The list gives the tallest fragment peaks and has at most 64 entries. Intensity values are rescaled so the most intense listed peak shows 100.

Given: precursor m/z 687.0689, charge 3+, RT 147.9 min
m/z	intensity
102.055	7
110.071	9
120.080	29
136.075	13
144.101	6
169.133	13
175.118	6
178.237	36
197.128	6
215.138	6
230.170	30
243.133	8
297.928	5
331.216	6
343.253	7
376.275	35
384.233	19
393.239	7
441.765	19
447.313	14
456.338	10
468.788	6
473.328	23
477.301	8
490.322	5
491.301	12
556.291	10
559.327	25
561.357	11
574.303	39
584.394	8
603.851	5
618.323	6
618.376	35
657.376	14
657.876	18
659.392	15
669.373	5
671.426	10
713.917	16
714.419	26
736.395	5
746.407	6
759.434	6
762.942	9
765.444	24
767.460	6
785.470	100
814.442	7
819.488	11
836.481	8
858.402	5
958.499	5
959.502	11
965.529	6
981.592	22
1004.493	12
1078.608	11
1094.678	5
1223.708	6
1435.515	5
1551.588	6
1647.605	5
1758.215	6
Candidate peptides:
  (tmt)-LLQSNPVLEAFGNAK(tmt) [secure, 99%]
Calculated monoisotopic mass: 2058.1879 Da
Precursor error: -1.5 ppm
Cleavages seen: 13 of 14
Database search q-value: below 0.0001
Observed mass: 2058.185 Da
Order not shown by the fragments: P6-V7
Peak annotations: 785.470 -> b5; 618.376 -> y4; 376.275 -> y1; 230.170 -> tag ion; 120.080 -> immonium F; 765.444 -> y5; 981.592 -> b7; 447.313 -> y2; 1078.608 -> y8; 561.357 -> y3; 456.338 -> b2; 671.426 -> b4; 836.481 -> y6; 584.394 -> b3; 343.253 -> b1; 102.055 -> immonium E; 965.529 -> y7; 767.460 -> b5-H2O; 1223.708 -> b9; 1094.678 -> b8

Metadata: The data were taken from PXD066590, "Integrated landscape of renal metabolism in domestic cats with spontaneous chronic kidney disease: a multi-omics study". The material is from Felis catus. Recorded for this sample: material: kidney cortex. The proteins had been digested by trypsin. Acquired on Orbitrap Fusion Lumos.